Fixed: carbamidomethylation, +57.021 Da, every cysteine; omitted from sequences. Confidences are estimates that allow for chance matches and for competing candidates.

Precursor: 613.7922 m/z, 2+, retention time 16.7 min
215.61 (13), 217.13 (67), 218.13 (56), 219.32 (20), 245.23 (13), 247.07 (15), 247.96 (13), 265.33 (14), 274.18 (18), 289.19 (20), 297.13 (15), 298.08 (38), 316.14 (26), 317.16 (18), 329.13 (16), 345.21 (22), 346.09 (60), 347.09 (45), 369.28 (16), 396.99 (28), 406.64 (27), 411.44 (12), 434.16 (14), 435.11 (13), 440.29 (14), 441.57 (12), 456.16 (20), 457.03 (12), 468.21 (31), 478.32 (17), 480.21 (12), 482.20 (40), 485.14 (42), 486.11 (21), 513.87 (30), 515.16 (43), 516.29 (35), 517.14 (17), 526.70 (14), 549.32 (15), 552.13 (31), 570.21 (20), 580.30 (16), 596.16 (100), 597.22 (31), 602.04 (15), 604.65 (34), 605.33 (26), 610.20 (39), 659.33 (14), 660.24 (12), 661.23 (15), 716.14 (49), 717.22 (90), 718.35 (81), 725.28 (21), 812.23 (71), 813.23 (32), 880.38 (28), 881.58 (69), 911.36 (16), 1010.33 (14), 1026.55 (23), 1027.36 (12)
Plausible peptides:
- EADVSDQHAVR - 99%
Mods: none; Molecular formula: C49H79N17O20; Theoretical neutral mass: 1225.5687 Da; Cleavages seen: 9 of 10; Protein match: Polyketide synthase PksJ (pksJ, P40806); Position in protein: 2908-2918; Neutral mass: 1225.570 Da
Fragment assignments:
y7: 812.23
y4: 482.20
y5: 610.20
b3-18: 298.08
prec-18^2: 604.65
y7 13C: 813.23
y9^2: 513.87
b4-18: 396.99
y7^2: 406.64
b3: 316.14
y9: 1026.55
y3: 345.21
y6: 725.28
y8^2: 456.16
y2: 274.18
y8: 911.36
y10^2: 549.32
y9 13C: 1027.36

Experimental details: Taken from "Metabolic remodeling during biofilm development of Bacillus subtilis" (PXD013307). The biological material was derived from Bacillus subtilis subsp. subtilis NCIB 3610 = ATCC 6051 = DSM 10. Recorded for this sample: strain: NCIB 3610; material: pellicle biofilm cells; time: 28 h. Proteins were proteolysed with trypsin. Frag. method: HCD. MS2 resolution: low (0.5 m/z tolerance).